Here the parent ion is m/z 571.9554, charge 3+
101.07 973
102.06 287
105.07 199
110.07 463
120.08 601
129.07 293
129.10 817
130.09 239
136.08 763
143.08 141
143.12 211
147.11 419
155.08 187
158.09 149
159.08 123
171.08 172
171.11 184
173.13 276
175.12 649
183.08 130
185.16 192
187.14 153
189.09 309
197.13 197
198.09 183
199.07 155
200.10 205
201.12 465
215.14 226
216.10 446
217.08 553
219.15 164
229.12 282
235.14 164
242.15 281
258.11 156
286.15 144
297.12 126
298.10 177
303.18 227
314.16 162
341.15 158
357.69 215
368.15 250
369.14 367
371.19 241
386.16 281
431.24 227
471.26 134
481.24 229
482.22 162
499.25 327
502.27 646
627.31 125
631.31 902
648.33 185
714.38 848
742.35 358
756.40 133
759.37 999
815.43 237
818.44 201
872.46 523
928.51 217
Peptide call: QAN(deam)ALQSQLQEAQQR
Est. probability: 0.98
Chemical formula: C69H116N24O27 | Monoisotopic mass: 1712.8442 Da | Mass error: +0.1 ppm | Intensity explained: 49% | Backbone bonds with an ion: 11 of 14 | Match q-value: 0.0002 | Order not shown by the fragments: Q1-A2, N3-A4, S7-Q8
Peak annotations: 175.12 = y1, 303.18 = y2, 431.24 = y3, 502.27 = y4, 631.31 = y5, 759.37 = y6, 872.46 = y7, 200.10 = b2, 386.16 = b4, 499.25 = b5, 627.31 = b6, 158.09 = y1-17, 286.15 = y2-17, 742.35 = y6-17, 371.19 = y6-18^2, 183.08 = b2-17, 297.12 = b3-18, 298.10 = b3-17, 368.15 = b4-18, 369.14 = b4-17, 481.24 = b5-18, 482.22 = b5-17, 101.07 = a1, 471.26 = a5, 198.09 = int(QS-18), 216.10 = int(QS), 242.15 = int(LQ), 258.11 = int(QE), 102.06 = E immonium

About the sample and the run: The sample was taken from Drosophila melanogaster. Peptides were generated by digestion with trypsin. Instrument: Q Exactive, HCD.